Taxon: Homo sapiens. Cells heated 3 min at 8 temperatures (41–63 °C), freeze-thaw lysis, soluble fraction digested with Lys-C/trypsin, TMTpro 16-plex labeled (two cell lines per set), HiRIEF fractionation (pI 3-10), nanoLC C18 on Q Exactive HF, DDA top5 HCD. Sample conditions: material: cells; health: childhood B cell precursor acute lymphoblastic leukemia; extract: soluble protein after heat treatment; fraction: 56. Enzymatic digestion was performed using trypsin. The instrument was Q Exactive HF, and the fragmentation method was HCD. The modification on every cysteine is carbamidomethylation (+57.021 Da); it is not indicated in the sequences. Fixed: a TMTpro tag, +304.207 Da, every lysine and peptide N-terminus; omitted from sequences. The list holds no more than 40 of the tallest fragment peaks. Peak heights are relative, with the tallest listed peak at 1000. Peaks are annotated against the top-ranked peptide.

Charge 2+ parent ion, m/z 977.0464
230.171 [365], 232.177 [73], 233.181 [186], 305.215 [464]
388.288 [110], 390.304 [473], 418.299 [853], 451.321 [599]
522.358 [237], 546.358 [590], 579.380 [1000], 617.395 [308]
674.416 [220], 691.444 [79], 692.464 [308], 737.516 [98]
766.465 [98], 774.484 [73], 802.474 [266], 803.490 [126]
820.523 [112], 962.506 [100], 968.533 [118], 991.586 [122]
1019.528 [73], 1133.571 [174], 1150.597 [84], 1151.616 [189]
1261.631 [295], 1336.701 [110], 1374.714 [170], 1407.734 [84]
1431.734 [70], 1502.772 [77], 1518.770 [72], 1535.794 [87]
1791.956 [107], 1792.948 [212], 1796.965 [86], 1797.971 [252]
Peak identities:
m/z 451.321: y1
m/z 522.358: y2
m/z 579.380: y3
m/z 692.464: y4
m/z 820.523: y5
m/z 991.586: y7
m/z 1151.616: y8
m/z 1336.701: y10
m/z 1407.734: y11
m/z 1535.794: y12
m/z 418.299: b1
m/z 546.358: b2
m/z 617.395: b3
m/z 674.416: b4
m/z 802.474: b5
m/z 962.506: b6
m/z 1019.528: b7
m/z 1133.571: b8
m/z 1261.631: b9
m/z 1374.714: b10
m/z 1431.734: b11
m/z 1502.772: b12
m/z 803.490: y5-NH3
m/z 1518.770: y12-NH3
m/z 390.304: a1
m/z 774.484: a5
m/z 968.533: prec-NH3²⁺
m/z 305.215: intact tag
Shortlist: {"IQAGQCGNQIGAK": "tentative, 50%", "LQAGQCGNQIGAK": "tentative, 50%"}
Mass alone cannot separate the I and L versions.
Observed mass: 1952.078 Da